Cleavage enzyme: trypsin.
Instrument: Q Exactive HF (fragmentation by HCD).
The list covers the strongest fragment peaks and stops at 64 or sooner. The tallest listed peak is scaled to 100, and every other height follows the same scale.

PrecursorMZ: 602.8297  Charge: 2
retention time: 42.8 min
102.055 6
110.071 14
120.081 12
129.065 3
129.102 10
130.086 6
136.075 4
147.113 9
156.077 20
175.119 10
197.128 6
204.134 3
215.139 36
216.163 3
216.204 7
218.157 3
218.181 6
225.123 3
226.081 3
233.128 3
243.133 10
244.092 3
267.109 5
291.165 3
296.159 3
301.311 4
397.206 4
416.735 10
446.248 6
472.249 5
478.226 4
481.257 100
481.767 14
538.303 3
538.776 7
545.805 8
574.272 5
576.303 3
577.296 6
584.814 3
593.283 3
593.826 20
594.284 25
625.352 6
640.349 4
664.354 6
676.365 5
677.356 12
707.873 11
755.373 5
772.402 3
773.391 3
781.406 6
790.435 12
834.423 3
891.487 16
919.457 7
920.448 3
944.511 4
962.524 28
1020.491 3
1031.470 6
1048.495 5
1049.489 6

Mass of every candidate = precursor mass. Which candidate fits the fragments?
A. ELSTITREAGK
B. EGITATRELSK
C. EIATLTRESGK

Choice C, EIATLTRESGK. Match counts for b and y ions: 6 for A, 3 for B and 12 for C.

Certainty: near certain, 99%
Peak identities: {"y1": 147.11, "y2": 204.13, "y3": 291.17, "y5": 576.30, "y6": 677.36, "y7": 790.44, "y8": 891.49, "y8 2+": 446.25, "y9": 962.52, "y9 2+": 481.77, "y10 2+": 538.30, "b2": 243.13, "y1-H2O": 129.10, "y1-NH3": 130.09, "y9-H2O": 944.51, "b2-H2O": 225.12, "b3-H2O": 296.16, "b4-H2O": 397.21, "a1": 102.06, "a2": 215.14, "parent-H2O 2+": 593.83}